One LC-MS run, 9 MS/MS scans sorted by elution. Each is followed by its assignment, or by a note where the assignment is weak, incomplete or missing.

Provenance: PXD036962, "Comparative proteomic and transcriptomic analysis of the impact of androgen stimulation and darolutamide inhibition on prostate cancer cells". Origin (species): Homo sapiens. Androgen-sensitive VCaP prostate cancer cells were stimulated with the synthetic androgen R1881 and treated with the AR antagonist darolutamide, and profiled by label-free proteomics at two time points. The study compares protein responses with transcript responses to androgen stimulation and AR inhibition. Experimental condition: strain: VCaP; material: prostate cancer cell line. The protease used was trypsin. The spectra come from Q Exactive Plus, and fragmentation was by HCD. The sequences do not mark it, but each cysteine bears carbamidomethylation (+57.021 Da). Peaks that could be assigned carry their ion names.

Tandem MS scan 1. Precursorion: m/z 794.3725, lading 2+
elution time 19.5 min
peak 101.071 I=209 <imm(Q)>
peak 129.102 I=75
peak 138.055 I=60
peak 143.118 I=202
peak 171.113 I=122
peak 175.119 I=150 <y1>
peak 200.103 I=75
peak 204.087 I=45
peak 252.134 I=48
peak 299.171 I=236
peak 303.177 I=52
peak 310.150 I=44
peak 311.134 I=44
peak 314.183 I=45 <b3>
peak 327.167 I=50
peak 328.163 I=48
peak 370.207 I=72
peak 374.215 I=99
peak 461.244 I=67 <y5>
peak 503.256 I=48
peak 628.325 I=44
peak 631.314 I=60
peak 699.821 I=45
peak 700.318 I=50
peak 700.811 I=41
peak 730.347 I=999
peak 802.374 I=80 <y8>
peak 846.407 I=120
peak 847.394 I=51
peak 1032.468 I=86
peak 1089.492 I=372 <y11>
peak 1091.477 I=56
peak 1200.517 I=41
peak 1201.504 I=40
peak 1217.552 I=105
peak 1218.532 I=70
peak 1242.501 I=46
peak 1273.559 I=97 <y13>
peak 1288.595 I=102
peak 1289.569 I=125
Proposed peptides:
1. KGQPSSAEPEDAAGSR as its M+1 isotope | 0.65
2. anything else | 0.35
Measured neutral mass: 1586.730 Da (M+1 peak)

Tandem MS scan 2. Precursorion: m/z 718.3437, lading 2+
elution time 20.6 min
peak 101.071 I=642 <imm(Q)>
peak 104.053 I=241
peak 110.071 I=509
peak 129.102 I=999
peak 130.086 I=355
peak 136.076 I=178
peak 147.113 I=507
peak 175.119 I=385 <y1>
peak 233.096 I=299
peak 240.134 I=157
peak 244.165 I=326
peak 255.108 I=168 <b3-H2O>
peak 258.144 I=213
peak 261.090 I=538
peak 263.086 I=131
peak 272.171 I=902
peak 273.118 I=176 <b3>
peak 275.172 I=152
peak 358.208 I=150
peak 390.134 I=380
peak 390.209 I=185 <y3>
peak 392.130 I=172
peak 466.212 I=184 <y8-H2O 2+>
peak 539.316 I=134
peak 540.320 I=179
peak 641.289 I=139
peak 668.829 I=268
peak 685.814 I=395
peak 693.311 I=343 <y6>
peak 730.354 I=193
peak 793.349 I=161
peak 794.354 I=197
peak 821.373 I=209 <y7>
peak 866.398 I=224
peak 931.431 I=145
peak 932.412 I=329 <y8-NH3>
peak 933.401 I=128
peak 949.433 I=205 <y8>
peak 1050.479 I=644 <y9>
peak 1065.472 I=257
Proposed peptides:
1. GSQITQQSTN[Deamidated]QSR | 0.95
Modified residues: deamidation on N10
Matched intensity: 29%
Measured neutral mass: 1434.673 Da

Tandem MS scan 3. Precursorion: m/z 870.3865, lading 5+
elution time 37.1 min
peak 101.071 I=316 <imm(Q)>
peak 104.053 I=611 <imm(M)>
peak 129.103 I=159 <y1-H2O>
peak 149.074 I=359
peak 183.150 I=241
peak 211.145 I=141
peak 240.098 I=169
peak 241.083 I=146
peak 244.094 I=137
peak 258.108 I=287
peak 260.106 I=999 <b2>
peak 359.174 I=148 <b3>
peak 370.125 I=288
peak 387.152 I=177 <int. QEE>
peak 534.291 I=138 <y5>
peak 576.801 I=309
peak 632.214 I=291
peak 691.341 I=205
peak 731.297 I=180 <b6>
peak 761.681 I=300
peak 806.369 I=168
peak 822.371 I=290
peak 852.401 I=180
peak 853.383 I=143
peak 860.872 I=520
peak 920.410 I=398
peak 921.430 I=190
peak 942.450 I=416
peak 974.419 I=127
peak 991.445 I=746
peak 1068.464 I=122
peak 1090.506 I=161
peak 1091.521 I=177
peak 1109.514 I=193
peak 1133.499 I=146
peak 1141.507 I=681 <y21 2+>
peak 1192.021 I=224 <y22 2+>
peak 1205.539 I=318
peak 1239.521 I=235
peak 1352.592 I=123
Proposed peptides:
1. MQVDQEEPHVEEQQQQTPAENKAESEEM[Oxidation]ETSQAGSKDK as its M+2 isotope | 0.55
2. anything else | 0.45
Measured neutral mass: 4346.896 Da (M+2 peak)

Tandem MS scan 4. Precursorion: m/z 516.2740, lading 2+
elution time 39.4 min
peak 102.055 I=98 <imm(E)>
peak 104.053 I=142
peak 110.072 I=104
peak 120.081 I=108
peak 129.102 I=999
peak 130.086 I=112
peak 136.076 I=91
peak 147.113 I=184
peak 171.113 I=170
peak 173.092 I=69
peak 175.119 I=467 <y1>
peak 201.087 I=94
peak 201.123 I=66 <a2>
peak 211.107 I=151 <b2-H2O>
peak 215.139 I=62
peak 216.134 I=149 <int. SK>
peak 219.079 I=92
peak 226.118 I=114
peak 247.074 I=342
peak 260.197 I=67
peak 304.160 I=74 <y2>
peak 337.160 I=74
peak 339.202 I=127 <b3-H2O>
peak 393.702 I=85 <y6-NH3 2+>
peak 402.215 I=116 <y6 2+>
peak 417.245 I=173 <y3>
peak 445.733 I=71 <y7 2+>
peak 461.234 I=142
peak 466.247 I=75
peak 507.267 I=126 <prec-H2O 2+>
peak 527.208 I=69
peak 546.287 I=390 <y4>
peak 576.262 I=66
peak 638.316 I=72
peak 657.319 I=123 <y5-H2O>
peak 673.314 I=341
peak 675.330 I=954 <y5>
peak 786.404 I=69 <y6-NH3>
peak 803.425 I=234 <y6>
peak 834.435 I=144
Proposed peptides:
1. [Formyl]-LSKEEIER | 0.90
Modified residues: formylation on the N-terminus
Matched intensity: 48%
Measured neutral mass: 1030.533 Da

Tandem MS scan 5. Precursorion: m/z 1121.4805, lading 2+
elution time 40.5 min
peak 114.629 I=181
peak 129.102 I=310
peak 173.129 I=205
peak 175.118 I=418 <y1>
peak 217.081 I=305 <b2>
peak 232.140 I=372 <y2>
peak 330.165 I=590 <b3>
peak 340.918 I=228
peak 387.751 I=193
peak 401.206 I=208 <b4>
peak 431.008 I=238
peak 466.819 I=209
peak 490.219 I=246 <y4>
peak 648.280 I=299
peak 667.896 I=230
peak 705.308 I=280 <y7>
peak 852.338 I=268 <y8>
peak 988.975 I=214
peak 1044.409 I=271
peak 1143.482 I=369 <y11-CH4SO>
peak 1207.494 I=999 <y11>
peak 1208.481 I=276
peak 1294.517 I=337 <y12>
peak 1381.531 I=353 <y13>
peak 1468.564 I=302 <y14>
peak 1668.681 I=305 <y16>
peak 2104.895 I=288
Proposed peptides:
1. TDLAN[Deamidated]GSLSSSPEEM[Oxidation]SGAEEGR as its M+1 isotope | 0.85
2. anything else | 0.15
Modified residues: deamidation on N5 and oxidation on M15
Matched intensity: 63%
Measured neutral mass: 2240.946 Da (M+1 peak)

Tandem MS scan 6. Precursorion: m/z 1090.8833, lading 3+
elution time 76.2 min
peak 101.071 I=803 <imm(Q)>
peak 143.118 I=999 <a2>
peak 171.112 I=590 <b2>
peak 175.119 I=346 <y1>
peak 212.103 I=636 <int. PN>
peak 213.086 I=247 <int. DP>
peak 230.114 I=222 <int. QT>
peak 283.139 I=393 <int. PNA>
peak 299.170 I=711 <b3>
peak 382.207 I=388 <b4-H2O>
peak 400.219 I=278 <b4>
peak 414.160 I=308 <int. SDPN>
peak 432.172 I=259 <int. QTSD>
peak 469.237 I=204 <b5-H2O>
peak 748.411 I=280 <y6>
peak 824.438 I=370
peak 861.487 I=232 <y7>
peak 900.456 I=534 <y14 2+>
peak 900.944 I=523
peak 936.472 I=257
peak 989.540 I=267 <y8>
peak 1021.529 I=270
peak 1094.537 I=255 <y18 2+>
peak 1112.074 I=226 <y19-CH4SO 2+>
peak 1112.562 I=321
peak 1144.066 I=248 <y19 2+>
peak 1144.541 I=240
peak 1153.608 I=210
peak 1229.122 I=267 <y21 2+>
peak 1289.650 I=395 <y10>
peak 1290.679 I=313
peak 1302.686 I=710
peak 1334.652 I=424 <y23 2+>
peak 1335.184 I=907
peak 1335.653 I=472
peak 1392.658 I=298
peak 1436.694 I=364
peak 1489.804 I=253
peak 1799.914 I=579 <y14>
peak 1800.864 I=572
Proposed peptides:
1. GIQTSDPNAVVM[Oxidation]GLAPEHFHYQILNQAFR as its M+1 isotope | 0.75
2. GIQTSDPN[Deamidated]AVVM[Oxidation]GLAPEHFHYQILNQAFR | 0.15
Measured neutral mass: 3269.628 Da (M+1 peak)

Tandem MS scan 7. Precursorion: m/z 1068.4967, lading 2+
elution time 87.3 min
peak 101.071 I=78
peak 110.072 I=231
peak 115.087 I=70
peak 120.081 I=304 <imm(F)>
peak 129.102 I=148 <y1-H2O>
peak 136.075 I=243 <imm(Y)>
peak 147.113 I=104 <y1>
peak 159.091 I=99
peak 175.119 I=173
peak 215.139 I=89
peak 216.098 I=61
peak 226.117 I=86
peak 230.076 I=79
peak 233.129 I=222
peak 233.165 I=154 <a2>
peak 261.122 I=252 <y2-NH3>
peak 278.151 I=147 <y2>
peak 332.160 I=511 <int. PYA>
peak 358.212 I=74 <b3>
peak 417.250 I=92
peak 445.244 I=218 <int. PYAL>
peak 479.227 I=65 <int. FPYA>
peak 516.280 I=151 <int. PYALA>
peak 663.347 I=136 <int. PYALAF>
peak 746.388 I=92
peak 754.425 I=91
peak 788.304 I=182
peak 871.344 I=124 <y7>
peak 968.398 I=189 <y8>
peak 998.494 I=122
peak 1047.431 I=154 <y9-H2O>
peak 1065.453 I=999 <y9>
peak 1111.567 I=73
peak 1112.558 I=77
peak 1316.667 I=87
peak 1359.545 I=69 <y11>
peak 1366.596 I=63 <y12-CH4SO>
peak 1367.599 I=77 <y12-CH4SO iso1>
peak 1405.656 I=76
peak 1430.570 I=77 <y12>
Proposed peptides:
1. LFPYALAFM[Oxidation]PPGYEEDMK as its M+1 isotope | 0.90
Modified residues: oxidation on M9
Matched intensity: 67%
Measured neutral mass: 2134.979 Da (M+1 peak)

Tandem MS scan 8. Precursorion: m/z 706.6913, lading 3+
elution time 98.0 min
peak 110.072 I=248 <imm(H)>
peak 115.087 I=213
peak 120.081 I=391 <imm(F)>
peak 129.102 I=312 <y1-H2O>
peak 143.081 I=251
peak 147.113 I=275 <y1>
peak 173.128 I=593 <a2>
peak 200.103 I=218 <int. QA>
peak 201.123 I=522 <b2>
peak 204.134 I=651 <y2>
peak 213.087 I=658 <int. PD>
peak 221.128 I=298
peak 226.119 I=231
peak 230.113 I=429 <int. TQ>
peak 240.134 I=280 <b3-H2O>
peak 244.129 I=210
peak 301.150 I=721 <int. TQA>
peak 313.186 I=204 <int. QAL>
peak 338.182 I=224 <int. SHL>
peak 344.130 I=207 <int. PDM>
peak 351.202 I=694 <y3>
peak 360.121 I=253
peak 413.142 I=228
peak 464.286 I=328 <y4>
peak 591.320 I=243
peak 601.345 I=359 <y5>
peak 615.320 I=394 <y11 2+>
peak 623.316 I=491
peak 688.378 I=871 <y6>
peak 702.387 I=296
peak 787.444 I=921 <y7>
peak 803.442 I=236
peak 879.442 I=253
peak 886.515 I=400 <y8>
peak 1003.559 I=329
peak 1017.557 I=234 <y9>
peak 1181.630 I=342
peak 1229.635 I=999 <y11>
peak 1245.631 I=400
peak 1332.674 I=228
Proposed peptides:
1. ISGW[Dioxidation]TQALPDMVVSHLFGK | 0.85
2. anything else | 0.15
Modified residues: dioxidation on W4
Matched intensity: 71%
Measured neutral mass: 2117.052 Da

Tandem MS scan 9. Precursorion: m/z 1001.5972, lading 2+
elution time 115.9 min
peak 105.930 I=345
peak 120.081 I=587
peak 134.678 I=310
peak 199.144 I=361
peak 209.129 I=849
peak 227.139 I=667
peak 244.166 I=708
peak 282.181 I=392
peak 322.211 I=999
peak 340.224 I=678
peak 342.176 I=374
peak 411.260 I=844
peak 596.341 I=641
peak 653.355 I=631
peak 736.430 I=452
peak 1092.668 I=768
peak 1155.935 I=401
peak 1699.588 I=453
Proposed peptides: unidentified
Measured neutral mass: 2001.180 Da